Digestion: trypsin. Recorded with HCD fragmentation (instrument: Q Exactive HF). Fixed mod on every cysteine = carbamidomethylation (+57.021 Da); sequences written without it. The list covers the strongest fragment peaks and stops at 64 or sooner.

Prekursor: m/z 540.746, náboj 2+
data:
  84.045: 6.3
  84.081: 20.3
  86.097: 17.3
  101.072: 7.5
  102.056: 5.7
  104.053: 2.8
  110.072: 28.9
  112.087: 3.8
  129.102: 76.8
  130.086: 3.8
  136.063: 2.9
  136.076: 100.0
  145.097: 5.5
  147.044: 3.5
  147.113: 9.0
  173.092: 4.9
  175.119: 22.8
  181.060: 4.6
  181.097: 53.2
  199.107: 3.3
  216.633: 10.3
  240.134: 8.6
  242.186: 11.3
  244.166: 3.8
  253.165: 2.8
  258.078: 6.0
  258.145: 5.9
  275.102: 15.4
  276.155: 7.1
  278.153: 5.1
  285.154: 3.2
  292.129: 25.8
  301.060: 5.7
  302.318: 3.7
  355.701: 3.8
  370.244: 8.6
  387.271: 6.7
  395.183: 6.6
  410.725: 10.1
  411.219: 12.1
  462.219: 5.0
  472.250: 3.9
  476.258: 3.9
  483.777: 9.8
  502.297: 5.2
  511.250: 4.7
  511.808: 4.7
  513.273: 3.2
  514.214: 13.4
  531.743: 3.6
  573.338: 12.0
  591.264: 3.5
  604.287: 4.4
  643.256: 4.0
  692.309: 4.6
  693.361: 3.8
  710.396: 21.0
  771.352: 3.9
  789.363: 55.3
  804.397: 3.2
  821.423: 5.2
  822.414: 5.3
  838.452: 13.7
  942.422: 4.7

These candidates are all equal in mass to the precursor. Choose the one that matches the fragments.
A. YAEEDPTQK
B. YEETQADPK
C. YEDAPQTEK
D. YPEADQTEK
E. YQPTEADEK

It is E, YQPTEADEK.

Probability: 0.99
Identified fragments: 84.05 is immonium E-H2O | 84.08 is immonium K-NH3 | 101.07 is immonium Q | 102.06 is immonium E | 129.10 is y1-H2O | 130.09 is y1-NH3 | 136.08 is immonium Y | 147.11 is y1 | 258.15 is y2-H2O | 275.10 is b2-NH3 | 276.16 is y2 | 292.13 is b2 | 395.18 is y7²⁺ | 462.22 is y4 | 514.21 is PTEAD internal | 531.74 is precursor-H2O²⁺ | 591.26 is y5 | 643.26 is PTEADE internal | 692.31 is y6 | 771.35 is y7-H2O | 789.36 is y7
Likely co-fragmented peptide: LKQHADVIR, 2+, precursor 540.32. Ions: 175.12 is y1 | 242.19 is b2 | 370.24 is b3 | 387.27 is y3 | 502.30 is y4 | 573.34 is y5 | 710.40 is y6 | 838.45 is y7